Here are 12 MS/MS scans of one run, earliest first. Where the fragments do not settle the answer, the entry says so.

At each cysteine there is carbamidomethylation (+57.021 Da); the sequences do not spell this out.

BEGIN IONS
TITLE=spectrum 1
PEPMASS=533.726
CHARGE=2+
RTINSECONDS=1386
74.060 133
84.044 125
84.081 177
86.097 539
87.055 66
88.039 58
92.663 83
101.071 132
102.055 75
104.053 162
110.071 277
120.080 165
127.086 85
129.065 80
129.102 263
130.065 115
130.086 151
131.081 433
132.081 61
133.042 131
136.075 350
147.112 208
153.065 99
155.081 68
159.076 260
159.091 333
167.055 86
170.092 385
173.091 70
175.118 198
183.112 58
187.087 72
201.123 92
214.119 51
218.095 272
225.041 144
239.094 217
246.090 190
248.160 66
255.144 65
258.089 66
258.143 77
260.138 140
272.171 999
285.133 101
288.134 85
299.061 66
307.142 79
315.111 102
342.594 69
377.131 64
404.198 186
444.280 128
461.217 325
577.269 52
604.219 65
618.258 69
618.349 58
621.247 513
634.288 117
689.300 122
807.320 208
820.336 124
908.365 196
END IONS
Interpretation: SATWCGPCK (prob. 99%)
Share of listed intensity explained: 35%; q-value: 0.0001; Organism: Homo sapiens; Specificity: one end was not made by the enzyme; Stretches of unproven order: S1-A2
Marked peaks: 74.060 -> immonium T; 84.081 -> immonium K-NH3; 129.102 -> y1-H2O; 130.086 -> y1-NH3; 131.081 -> a2; 133.042 -> immonium C(cam); 147.112 -> y1; 159.076 -> b2; 159.091 -> immonium W; 307.142 -> y2; 315.111 -> internal CGP; 404.198 -> y3; 461.217 -> y4; 604.219 -> y5-NH3; 621.247 -> y5; 807.320 -> y6; 908.365 -> y7

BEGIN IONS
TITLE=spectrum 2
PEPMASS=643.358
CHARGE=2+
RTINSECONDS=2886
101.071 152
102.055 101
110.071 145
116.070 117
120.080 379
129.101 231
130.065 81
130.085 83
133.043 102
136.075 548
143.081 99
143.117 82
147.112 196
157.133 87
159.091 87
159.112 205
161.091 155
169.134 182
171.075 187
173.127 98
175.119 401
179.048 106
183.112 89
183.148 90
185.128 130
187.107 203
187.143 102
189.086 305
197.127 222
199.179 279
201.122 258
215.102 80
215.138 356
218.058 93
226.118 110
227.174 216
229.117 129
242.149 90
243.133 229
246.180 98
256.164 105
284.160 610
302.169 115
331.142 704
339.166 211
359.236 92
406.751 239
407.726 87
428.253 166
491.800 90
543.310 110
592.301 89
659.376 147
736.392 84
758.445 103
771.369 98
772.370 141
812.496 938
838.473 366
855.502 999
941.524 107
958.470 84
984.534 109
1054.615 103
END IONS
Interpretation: STLEPVEK[Carbamyl]ALR (prob. 90%)
Share of listed intensity explained: 30%; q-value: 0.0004; Stretches of unproven order: S1-T2, E7-K8, A9-L10
Marked peaks: 102.055 -> immonium E; 161.091 -> a2; 171.075 -> b2-H2O; 175.119 -> y1; 189.086 -> b2; 284.160 -> b3-H2O; 302.169 -> b3; 359.236 -> y3; 428.253 -> y7++; 659.376 -> y5; 758.445 -> y6; 838.473 -> y7-NH3; 855.502 -> y7; 984.534 -> y8

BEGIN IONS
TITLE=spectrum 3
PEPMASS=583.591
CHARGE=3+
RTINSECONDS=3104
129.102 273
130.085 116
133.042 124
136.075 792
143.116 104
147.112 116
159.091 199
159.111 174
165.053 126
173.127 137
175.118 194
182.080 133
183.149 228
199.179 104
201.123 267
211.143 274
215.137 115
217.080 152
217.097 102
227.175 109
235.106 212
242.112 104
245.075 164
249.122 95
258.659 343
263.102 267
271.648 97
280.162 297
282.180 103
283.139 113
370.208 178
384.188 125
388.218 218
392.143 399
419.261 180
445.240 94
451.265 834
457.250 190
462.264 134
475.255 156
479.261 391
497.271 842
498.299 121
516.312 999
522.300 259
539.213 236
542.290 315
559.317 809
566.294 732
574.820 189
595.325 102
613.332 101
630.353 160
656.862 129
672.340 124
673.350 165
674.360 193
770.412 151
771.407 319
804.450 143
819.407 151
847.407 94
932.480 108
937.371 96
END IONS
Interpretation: FDEFFSEGCAPGSK[Carbamyl]K (prob. 90%)
Share of listed intensity explained: 28%; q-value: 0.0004; Organism: Homo sapiens; Stretches of unproven order: F1-D2, F5-E7, G8-C9, G12-K14
Marked peaks: 129.102 -> y1-H2O; 130.085 -> y1-NH3; 133.042 -> immonium C(cam); 147.112 -> y1; 235.106 -> a2; 242.112 -> internal PGS; 263.102 -> b2; 271.648 -> y5-NH3++; 280.162 -> y5++; 388.218 -> y3-NH3; 392.143 -> b3; 445.240 -> y4-NH3; 462.264 -> y4; 539.213 -> b4; 542.290 -> y5-NH3; 559.317 -> y5; 613.332 -> y6-NH3; 630.353 -> y6; 847.407 -> y8

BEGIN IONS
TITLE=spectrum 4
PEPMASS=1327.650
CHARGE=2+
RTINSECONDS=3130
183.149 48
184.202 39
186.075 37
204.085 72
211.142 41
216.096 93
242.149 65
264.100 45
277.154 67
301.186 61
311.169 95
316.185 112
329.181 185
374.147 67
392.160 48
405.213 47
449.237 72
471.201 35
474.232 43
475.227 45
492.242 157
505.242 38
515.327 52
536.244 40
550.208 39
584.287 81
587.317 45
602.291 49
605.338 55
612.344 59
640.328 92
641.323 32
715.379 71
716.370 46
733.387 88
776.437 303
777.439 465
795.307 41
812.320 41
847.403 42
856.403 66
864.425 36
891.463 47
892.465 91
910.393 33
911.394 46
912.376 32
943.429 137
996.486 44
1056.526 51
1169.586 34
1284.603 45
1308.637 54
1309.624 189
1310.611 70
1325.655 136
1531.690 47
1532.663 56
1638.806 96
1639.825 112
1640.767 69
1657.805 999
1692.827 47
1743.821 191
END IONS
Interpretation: NTLYLQMNSLRAEDTAVYYCAR at M+2 (prob. 75%)
Marked peaks: 216.096 -> b2; 301.186 -> a3; 311.169 -> b3-H2O; 329.181 -> b3; 474.232 -> b4-H2O; 492.242 -> b4; 587.317 -> b5-H2O; 605.338 -> b5; 715.379 -> b6-H2O; 716.370 -> b6-NH3; 733.387 -> b6; 847.403 -> b7-NH3; 864.425 -> b7

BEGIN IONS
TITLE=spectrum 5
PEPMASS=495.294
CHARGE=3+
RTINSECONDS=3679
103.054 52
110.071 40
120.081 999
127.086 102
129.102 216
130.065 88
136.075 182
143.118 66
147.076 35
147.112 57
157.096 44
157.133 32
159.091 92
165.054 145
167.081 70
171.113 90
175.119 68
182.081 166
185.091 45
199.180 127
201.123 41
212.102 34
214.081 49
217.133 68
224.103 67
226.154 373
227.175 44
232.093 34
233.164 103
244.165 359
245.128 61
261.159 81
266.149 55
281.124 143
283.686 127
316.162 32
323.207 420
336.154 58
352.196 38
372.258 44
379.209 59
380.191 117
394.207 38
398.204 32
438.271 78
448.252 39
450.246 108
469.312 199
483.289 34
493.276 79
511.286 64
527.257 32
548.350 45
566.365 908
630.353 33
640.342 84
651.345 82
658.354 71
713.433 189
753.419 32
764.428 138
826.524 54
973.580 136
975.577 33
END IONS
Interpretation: unassigned

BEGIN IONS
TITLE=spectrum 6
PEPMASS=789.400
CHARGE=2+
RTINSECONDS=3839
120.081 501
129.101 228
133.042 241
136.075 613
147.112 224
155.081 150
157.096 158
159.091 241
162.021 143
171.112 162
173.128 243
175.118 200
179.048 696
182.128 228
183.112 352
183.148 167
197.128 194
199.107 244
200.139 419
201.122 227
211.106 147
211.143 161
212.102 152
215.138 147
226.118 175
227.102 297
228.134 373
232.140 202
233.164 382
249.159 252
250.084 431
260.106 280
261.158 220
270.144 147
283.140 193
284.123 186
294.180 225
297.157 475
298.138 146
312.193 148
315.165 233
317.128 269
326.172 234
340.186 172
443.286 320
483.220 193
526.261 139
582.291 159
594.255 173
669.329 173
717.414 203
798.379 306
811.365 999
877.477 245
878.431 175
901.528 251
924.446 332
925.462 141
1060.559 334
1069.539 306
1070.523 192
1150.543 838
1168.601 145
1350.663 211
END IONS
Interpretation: QVSLPELPGEYSMK (prob. 85%)
Share of listed intensity explained: 33%; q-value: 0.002; Organism: Homo sapiens; Specificity: one end was not made by the enzyme; Stretches of unproven order: Q1-V2, P5-E6, P8-M13
Marked peaks: 129.101 -> y1-H2O; 136.075 -> immonium Y; 147.112 -> y1; 200.139 -> a2; 211.106 -> b2-NH3; 228.134 -> b2; 284.123 -> internal PGE; 297.157 -> b3-H2O; 298.138 -> b3-NH3; 315.165 -> b3; 340.186 -> internal LPE; 811.365 -> y7; 924.446 -> y8; 1150.543 -> y10; 1350.663 -> y12

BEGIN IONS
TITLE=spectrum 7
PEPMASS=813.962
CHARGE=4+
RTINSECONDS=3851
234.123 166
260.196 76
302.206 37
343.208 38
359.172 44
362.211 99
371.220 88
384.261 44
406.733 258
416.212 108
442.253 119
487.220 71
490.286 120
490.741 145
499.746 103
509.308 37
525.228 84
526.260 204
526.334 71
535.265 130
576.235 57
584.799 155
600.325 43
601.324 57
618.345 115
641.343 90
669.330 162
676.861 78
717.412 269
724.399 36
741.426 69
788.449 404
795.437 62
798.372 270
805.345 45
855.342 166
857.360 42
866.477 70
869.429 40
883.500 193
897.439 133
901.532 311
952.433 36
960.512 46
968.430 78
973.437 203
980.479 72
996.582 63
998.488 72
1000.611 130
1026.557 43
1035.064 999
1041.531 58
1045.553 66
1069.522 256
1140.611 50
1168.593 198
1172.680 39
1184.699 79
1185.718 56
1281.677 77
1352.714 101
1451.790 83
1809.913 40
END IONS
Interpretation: IIIKN[Deamidated]FDIPKSVRPNDEVTAVLAVQTELK at M+1 (prob. 75%); alternatively IIIKNFDIPKSVRPNDEVTAVLAVQTELK at M+2 (prob. 10%)
A deamidated peptide is hard to tell from a heavier isotope of the unmodified one.
Organism: Homo sapiens
Marked peaks (top candidate): 260.196 -> y2; 343.208 -> internal SVR; 490.286 -> y4; 509.308 -> b13+++; 601.324 -> y5-NH3; 618.345 -> y5; 717.412 -> y6; 788.449 -> y7; 901.532 -> y8; 1000.611 -> y9; 1026.557 -> y19-NH3++; 1035.064 -> y19++; 1172.680 -> y11

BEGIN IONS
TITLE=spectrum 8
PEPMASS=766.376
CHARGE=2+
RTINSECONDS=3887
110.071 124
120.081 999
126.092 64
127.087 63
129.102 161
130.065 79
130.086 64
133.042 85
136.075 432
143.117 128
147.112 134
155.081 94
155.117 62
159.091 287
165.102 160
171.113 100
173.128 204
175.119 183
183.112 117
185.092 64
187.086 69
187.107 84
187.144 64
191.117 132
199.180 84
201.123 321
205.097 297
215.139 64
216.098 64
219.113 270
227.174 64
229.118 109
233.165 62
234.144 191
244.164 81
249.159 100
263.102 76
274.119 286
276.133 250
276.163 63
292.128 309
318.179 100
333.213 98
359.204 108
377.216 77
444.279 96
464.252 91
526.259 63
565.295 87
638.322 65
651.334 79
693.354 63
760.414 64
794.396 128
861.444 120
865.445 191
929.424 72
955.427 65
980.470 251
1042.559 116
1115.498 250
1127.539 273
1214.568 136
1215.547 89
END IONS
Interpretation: AFVVGEYDFVETR (prob. 99%)
Share of listed intensity explained: 30%; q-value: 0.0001; Specificity: one end was not made by the enzyme; Stretches of unproven order: A1-F2, G5-V10
Marked peaks: 120.081 -> immonium F; 136.075 -> immonium Y; 175.119 -> y1; 191.117 -> a2; 219.113 -> b2; 276.163 -> y2; 318.179 -> b3; 1115.498 -> y9; 1127.539 -> b10; 1214.568 -> y10

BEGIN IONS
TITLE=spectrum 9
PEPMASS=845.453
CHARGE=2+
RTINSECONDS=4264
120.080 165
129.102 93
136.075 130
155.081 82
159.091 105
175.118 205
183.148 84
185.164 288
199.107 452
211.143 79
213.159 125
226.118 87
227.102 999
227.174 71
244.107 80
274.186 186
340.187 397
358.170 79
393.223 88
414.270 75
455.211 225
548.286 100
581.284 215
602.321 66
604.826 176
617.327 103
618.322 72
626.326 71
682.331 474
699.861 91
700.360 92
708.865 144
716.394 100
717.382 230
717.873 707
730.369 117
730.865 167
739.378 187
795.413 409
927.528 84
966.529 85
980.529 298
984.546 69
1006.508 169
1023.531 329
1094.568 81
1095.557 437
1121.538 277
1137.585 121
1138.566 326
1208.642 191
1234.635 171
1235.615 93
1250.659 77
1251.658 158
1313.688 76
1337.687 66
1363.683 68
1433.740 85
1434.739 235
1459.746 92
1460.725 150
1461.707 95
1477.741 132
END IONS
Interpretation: no peptide assigned

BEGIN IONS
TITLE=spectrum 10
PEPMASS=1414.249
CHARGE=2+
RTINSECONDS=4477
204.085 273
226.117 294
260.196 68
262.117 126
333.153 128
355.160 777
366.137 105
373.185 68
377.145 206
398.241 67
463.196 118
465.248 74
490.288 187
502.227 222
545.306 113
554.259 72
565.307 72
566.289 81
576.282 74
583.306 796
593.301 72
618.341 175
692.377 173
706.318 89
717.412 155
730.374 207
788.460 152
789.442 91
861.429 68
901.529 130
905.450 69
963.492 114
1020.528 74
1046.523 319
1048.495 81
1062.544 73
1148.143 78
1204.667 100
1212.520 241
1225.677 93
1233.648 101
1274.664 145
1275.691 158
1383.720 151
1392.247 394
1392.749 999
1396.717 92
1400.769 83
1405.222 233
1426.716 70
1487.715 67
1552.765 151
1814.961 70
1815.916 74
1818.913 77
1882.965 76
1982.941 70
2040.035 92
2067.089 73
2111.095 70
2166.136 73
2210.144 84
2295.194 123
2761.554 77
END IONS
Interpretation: NFDIPKSVRPNDE[Carboxy]VTAVLAVQTELK (prob. 35%)
Marked peaks: 260.196 -> y2; 262.117 -> b2; 377.145 -> b3; 490.288 -> y4; 618.341 -> y5; 717.412 -> y6; 788.460 -> y7; 901.529 -> y8; 905.450 -> b16-H2O++; 1020.528 -> b18++; 1274.664 -> y23-H2O++; 1383.720 -> b12; 1405.222 -> precursor-H2O++; 2040.035 -> b18; 2111.095 -> b19; 2210.144 -> b20

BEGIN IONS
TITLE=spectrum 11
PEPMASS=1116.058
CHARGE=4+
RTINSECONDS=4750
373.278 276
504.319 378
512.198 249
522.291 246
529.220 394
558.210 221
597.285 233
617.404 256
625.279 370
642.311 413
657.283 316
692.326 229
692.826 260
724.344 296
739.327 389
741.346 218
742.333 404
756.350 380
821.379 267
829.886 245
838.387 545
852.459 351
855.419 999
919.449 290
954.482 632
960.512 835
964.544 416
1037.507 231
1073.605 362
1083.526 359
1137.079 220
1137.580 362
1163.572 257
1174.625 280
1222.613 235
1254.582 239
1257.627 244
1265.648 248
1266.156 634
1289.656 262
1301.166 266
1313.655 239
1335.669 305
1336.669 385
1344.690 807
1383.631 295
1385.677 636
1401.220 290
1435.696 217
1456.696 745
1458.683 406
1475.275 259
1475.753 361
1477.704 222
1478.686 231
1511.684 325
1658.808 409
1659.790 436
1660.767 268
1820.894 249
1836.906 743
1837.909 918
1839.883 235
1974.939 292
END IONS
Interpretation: LGEDNINVVEGNEQFISASKSIVH[Oxidation]PS[Formyl]YNSNTLNNDIMLIK (prob. 30%); alternatively LGEDNINVVEGNEQFISASKSIVHP[Oxidation]S[Formyl]YNSNTLNNDIMLIK (prob. 10%)
Localization is not certain.
Marked peaks (top candidate): 373.278 -> y3; 504.319 -> y4; 512.198 -> b5-NH3; 529.220 -> b5; 617.404 -> y5; 625.279 -> b6-NH3; 642.311 -> b6; 739.327 -> b7-NH3; 756.350 -> b7; 838.387 -> b8-NH3; 855.419 -> b8; 954.482 -> b9; 960.512 -> y8; 1073.605 -> y9; 1083.526 -> b10; 1222.613 -> b23++; 1254.582 -> b12; 1257.627 -> y22-H2O++; 1336.669 -> y24-H2O++; 1383.631 -> b13; 1475.753 -> y26++; 1477.704 -> b27-H2O++; 1511.684 -> b14

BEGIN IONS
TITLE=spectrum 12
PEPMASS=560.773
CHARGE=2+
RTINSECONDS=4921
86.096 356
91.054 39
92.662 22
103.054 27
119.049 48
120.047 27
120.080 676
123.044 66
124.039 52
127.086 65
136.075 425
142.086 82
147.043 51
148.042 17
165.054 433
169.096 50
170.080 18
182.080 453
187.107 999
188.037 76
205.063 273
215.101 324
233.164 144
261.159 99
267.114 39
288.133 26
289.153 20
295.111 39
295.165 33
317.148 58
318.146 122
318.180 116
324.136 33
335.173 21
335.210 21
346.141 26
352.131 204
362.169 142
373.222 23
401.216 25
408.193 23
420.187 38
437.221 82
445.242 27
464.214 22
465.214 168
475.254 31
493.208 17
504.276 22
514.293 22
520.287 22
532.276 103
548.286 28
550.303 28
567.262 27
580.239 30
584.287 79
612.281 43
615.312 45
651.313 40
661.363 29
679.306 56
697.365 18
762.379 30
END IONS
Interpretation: DVFLGM[Oxidation]FLY (prob. 99%)
Share of listed intensity explained: 73%; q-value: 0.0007; Organism: Homo sapiens; Specificity: one end was not made by the enzyme; Stretches of unproven order: D1-V2
Marked peaks: 86.096 -> immonium L/I; 120.080 -> immonium F; 136.075 -> immonium Y; 182.080 -> y1; 187.107 -> a2; 205.063 -> internal GM[Oxidation]; 215.101 -> b2; 233.164 -> internal FL-CO; 261.159 -> internal FL; 267.114 -> internal M[Oxidation]F-CO; 295.111 -> internal M[Oxidation]F; 295.165 -> y2; 318.146 -> internal LGM[Oxidation]; 318.180 -> internal FLG; 352.131 -> internal GM[Oxidation]F; 362.169 -> b3; 408.193 -> internal M[Oxidation]FL; 465.214 -> internal FLGM[Oxidation]; 475.254 -> b4; 504.276 -> a5; 532.276 -> b5; 615.312 -> b6-CH4SO; 651.313 -> a6; 679.306 -> b6; 762.379 -> b7-CH4SO

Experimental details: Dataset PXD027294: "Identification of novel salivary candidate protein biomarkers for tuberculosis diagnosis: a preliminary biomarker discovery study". Species of origin: Homo sapiens. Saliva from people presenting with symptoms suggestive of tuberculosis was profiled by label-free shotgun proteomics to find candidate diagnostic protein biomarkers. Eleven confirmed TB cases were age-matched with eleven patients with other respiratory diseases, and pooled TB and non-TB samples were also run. Sample conditions: material: saliva. The peptides come from proteins digested with trypsin. The fragmentation method was HCD, and the measurements were made on Q Exactive.